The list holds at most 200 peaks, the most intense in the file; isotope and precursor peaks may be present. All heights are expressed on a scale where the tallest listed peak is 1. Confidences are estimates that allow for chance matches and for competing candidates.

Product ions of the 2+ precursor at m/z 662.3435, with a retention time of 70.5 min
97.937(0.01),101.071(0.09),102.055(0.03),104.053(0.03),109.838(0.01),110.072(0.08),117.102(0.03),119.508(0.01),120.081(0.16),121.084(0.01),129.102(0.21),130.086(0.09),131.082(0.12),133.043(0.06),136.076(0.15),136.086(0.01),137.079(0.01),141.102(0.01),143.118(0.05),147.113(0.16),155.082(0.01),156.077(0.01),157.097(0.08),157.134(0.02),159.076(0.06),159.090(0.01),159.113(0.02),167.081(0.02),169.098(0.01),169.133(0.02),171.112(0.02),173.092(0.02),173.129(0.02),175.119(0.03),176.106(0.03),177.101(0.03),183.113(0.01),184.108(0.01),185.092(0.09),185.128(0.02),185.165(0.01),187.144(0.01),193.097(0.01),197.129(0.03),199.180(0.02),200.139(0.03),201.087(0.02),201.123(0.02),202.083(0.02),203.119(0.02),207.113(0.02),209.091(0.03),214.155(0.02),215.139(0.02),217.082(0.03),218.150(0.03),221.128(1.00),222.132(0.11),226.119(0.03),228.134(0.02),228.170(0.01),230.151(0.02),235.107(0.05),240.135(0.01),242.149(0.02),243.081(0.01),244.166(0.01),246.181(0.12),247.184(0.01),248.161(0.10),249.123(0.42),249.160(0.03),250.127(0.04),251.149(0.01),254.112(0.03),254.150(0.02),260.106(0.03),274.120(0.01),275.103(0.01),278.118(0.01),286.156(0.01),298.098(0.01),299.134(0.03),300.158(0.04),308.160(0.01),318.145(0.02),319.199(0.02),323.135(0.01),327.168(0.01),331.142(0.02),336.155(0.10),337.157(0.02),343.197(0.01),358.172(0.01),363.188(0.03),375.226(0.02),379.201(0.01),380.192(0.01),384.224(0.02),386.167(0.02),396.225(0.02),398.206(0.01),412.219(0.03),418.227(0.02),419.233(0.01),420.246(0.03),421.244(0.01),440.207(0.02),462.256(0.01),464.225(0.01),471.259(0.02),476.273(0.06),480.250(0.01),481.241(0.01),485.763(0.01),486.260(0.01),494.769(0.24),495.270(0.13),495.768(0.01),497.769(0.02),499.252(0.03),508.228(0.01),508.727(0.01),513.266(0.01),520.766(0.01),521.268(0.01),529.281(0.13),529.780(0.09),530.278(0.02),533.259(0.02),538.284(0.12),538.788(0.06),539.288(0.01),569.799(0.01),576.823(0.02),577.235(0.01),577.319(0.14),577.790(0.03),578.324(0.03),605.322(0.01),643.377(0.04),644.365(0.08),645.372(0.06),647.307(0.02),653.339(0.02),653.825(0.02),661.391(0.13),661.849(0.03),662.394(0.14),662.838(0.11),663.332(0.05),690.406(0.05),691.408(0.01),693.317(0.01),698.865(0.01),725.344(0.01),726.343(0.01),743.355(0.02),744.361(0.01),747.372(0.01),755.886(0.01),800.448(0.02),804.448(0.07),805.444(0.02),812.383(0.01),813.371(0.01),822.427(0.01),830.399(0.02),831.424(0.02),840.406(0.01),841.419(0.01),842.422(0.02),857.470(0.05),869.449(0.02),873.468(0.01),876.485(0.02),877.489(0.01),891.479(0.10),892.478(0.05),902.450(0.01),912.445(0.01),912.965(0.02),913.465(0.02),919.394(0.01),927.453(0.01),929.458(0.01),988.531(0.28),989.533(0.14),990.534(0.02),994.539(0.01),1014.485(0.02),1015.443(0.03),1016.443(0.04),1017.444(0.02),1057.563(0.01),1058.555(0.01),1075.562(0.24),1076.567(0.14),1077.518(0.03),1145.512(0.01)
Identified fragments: 102.055 [immonium E], 120.081 [immonium F], 121.084 [immonium F M+1], 129.102 [y1-H2O], 130.086 [y1-NH3], 147.113 [y1], 157.097 [int(SP-CO)], 167.081 [int(SP-H2O)], 185.092 [int(SP)], 187.144 [int(IT-CO)], 197.129 [int(IT-H2O)], 200.139 [int(NI-CO)], 202.083 [int(SN)], 207.113 [int(FS-CO)], 215.139 [int(IT)], 221.128 [a2], 222.132 [a2 M+1], 228.134 [int(NI)], 228.170 [y2-H2O], 235.107 [int(FS)], 246.181 [y2], 247.184 [y2 M+1], 249.123 [b2], 250.127 [b2 M+1], 299.134 [int(PSN)], 308.160 [a3], 318.145 [b3-H2O], 336.155 [b3], 337.157 [b3 M+1], 375.226 [y3], 386.167 [int(SPSN)], 412.219 [int(PSNI)], 476.273 [y4], 485.763 [y9-H2O 2+], 486.260 [y9-NH3 2+], 494.769 [y9 2+], 495.270 [y9 2+ M+1], 495.768 [y9 2+ M+2], 513.266 [int(PSNIT)], 529.281 [y10-H2O 2+], 529.780 [y10-H2O 2+ M+1], 530.278 [y10-H2O 2+ M+2], 538.284 [y10 2+], 538.788 [y10 2+ M+1], 539.288 [y10 2+ M+2], 577.319 [y5], 578.324 [y5 M+1], 653.339 [precursor-H2O 2+], 653.825 [precursor-NH3 2+], 690.406 [y6], 691.408 [y6 M+1], 747.372 [b7], 804.448 [y7], 805.444 [y7 M+1], 830.399 [b8-H2O], 873.468 [y8-H2O], 891.479 [y8], 892.478 [y8 M+1], 988.531 [y9], 989.533 [y9 M+1], 990.534 [y9 M+2], 1075.562 [y10], 1076.567 [y10 M+1]
Peptide matches:
* TFSPSNITTEVK | 0.99
Molecular formula: C58H94N14O21; Explained intensity: 61%; Backbone bonds with an ion: 10 of 11; Observed mass: 1322.672 Da; Termini: one end was not made by the enzyme; Order taken from the database: T1-F2

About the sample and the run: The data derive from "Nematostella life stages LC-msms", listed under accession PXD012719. The sample material stems from Nematostella vectensis. The digest was prepared with trypsin. Spectra were recorded on Q Exactive using HCD fragmentation.